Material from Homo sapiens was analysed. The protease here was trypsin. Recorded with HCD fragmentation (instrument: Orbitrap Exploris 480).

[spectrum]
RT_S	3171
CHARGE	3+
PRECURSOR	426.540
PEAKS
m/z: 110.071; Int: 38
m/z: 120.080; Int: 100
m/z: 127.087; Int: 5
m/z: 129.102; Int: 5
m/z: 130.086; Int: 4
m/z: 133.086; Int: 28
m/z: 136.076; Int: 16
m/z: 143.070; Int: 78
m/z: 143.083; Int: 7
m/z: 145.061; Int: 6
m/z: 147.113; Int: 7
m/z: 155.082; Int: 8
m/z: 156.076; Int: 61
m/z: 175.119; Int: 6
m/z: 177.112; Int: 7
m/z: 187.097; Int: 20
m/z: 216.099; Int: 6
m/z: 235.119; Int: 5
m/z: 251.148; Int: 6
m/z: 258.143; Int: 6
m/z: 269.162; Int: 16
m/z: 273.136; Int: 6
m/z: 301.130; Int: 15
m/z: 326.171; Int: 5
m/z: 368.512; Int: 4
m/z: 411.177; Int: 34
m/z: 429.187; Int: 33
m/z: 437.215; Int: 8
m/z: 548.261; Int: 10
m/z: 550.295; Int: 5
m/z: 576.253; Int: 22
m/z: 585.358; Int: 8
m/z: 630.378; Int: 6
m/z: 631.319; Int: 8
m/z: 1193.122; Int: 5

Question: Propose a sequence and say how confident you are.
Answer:
  HYQFASGAFLH - high

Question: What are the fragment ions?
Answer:
156.076 y1
269.162 y2
631.319 y6
301.130 b2
429.187 b3
576.253 b4
251.148 y2-H2O
411.177 b3-H2O
273.136 a2
548.261 a4
145.061 SG internal
216.099 ASG internal
110.071 imm H
120.080 imm F
136.076 imm Y